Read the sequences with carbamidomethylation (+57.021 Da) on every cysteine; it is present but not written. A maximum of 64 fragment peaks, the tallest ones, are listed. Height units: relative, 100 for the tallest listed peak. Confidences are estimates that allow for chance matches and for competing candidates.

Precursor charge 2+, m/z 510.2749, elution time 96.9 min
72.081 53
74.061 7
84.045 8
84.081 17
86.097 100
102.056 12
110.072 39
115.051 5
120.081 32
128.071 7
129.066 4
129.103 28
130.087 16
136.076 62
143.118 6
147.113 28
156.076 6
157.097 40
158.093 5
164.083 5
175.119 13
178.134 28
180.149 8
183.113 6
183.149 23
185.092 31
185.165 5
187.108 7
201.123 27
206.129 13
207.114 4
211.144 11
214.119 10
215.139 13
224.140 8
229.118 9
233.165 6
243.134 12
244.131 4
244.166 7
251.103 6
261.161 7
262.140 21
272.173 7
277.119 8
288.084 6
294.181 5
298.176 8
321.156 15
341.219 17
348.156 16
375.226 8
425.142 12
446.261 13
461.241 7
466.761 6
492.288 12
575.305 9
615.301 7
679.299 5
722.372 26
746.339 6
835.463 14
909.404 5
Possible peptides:
* SPLFEAIDK (99%)
Mods: none; Precursor mass error: +1.7 ppm; Matched intensity: 46%; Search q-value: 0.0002; Measured neutral mass: 1018.535 Da
Explained peaks: 86.10 is Imm-L/I, 157.10 is a2, 120.08 is Imm-F, 185.09 is b2, 147.11 is y1, 129.10 is y1-H2O, 722.37 is y6, 262.14 is y2, 84.08 is Imm-K-NH3, 130.09 is y1-NH3, 348.16 is int FEA, 835.46 is y7, 446.26 is y4, 102.06 is Imm-E, 575.31 is y5, 84.05 is Imm-E-H2O, 375.23 is y3, 298.18 is b3, 461.24 is int LFEA, 466.76 is y8²⁺, 244.13 is y2-H2O

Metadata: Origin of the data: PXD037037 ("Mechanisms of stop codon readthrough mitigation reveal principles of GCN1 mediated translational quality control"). The study's record names Caenorhabditis elegans and Homo sapiens. The digesting enzyme was trypsin. Acquisition details: instrument Q Exactive HF, fragmentation HCD.